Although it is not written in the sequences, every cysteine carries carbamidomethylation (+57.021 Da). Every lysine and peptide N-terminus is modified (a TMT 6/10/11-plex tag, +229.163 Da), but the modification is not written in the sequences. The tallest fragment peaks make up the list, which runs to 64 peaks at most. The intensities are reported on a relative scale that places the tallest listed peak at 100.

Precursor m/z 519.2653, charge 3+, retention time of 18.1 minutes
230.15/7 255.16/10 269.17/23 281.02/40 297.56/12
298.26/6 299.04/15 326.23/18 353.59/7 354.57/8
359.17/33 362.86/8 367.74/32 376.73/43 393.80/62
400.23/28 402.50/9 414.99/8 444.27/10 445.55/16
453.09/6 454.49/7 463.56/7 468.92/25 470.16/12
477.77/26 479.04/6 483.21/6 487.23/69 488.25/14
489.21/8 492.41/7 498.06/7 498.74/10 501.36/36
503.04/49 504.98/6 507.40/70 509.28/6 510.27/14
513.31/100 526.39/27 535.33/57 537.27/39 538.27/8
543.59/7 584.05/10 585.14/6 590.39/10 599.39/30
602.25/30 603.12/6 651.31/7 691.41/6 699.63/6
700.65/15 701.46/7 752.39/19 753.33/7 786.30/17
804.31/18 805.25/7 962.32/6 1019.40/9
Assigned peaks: 269.17 b3^2 | 297.56 b4^2 | 326.23 b5^2 | 359.17 y3 | 367.74 b6-H2O^2 | 376.73 b6^2 | 393.80 y6-H2O^2 | 400.23 b2 | 402.50 y6^2 | 444.27 y7-H2O^2 | 453.09 y7^2 | 468.92 b7-H2O^2 | 477.77 b7^2 | 487.23 y4 | 488.25 y4 M+1 | 501.36 y9-H2O^2 | 509.28 a3 | 510.27 y9^2 | 513.31 precursor-H2O^3 | 526.39 b8-H2O^2 | 535.33 b8^2 | 537.27 b3 | 538.27 b3 M+1 | 590.39 b9-H2O^2 | 599.39 b9^2 | 602.25 y5 | 603.12 y5 M+1 | 651.31 b5 | 691.41 b11^2 | 752.39 b6 | 753.33 b6 M+1 | 786.30 y6-H2O | 804.31 y6 | 805.25 y6 M+1 | 962.32 y8 | 1019.40 y9
Possible peptides:
#1 VAHGGTW[Oxidation]DQPSR	high, 90%
Theoretical neutral mass: 1554.7742 Da | Share of listed intensity explained: 70% | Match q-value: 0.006 | From protein: Aldehyde dehydrogenase, dimeric NADP-preferring (Aldh3a1, P47739) | Residues: 303-314

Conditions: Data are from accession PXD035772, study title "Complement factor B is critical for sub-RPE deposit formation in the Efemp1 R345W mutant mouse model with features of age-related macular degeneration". The sample was obtained from Mus musculus. Proteins were cut into peptides with trypsin. Spectra from Orbitrap Fusion Lumos, fragmentation method CID. Expect fragment mass errors of up to 0.5 m/z.